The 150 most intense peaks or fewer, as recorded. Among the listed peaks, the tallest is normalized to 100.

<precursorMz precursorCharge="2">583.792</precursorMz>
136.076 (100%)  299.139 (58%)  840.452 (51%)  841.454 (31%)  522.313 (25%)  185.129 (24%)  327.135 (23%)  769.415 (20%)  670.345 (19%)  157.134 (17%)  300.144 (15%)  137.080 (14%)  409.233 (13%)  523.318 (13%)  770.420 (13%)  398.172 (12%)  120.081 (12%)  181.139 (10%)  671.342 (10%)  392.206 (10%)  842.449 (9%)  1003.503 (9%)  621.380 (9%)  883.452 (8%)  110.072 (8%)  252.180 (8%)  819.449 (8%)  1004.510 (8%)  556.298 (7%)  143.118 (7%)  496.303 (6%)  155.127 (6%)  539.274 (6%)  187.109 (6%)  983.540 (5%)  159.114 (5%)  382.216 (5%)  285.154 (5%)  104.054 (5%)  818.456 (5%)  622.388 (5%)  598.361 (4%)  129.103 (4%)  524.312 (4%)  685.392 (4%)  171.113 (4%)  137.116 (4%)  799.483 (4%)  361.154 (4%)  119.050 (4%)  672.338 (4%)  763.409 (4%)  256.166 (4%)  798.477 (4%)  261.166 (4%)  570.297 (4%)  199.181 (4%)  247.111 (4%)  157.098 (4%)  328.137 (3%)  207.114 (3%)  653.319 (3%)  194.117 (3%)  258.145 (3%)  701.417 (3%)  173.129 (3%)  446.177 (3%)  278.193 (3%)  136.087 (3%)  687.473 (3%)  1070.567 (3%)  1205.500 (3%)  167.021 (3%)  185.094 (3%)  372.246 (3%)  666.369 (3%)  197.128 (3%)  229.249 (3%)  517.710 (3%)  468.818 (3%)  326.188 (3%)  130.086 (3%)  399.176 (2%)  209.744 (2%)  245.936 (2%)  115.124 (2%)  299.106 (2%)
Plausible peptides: {"YYAVNFPMR[+6.0201]": "98%"}
Modified residues: a heavy SILAC label on R9 | Theoretical neutral mass: 1165.5686 Da | Matched intensity: 60% | Bonds covered: 7 of 8 | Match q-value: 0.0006 | Organism: Homo sapiens | Precursor neutral mass: 1165.569 Da
Assigned peaks: immonium M 104.05, immonium F 120.08, immonium Y 136.08, immonium Y+i 137.08, int AV-CO 143.12, int AV 171.11, y1 181.14, int AVN 285.15, a2 299.14, a2+i 300.14, b2 327.14, b2+i 328.14, y3-NH3 392.21, b3 398.17, b3+i 399.18, y3 409.23, y4-NH3 539.27, y4 556.30, y5-NH3 653.32, y5 670.35, y5+i 671.34, y6 769.42, y6+i 770.42, y7 840.45, y7+i 841.45, y8 1003.50, y8+i 1004.51

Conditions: Source organism: Homo sapiens. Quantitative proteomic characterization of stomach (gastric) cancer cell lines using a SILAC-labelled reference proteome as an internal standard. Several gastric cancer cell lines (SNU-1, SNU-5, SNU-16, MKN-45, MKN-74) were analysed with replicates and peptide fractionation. Conditions of this sample: strain: SNU-1; material: cells; health: stomach cancer; fraction: fraction 7. enzyme=trypsin. Spectra from Q Exactive, fragmentation method HCD.